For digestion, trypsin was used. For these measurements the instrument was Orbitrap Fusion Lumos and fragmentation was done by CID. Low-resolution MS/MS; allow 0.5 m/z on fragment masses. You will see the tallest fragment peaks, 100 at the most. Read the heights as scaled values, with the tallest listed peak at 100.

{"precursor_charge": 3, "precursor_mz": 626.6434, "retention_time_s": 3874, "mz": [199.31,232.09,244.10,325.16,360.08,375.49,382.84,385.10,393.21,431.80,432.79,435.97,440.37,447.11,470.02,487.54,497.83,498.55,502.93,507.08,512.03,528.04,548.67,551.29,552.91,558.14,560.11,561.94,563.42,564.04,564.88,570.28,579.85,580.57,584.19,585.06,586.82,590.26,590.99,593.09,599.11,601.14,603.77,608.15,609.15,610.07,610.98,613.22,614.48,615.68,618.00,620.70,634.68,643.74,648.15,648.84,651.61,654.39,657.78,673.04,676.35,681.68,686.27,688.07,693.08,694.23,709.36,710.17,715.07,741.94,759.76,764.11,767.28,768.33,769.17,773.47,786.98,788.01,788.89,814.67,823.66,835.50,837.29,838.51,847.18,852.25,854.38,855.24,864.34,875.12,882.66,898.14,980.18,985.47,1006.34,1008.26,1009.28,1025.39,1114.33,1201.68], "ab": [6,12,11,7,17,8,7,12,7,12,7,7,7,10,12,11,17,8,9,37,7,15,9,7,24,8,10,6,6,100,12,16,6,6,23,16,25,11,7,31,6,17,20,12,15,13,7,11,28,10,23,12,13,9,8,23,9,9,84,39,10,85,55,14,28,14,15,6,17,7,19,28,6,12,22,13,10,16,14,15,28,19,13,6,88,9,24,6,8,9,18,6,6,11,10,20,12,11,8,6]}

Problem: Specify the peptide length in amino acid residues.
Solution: Residues: 18.

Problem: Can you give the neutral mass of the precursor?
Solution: Take the m/z, subtract 1.00728, multiply what remains by 3, and you get 1876.908 Da.

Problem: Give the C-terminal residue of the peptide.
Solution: Arginine (R).

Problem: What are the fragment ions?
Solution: y5 (564.04); b13^2 (657.78); b14^2 (686.27); y4 (507.08); b12^2 (593.09); y7 (764.11); b16^2 (823.66); y6 (693.08); y16^2 (854.38); b12-H2O^2 (584.19); b15^2 (759.76); y17^2 (882.66); y3 (360.08); y6 13C (694.23); parent-H2O^3 (620.70); y5 13C (564.88); y8^2 (447.11); b11-H2O^2 (548.67); b17^2 (852.25); b11 (1114.33); b8^2 (393.21); y9 (980.18); b9 (898.14)

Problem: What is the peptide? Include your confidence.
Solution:
  IGSSFGHVLSEAEGFQGR - confident, 99%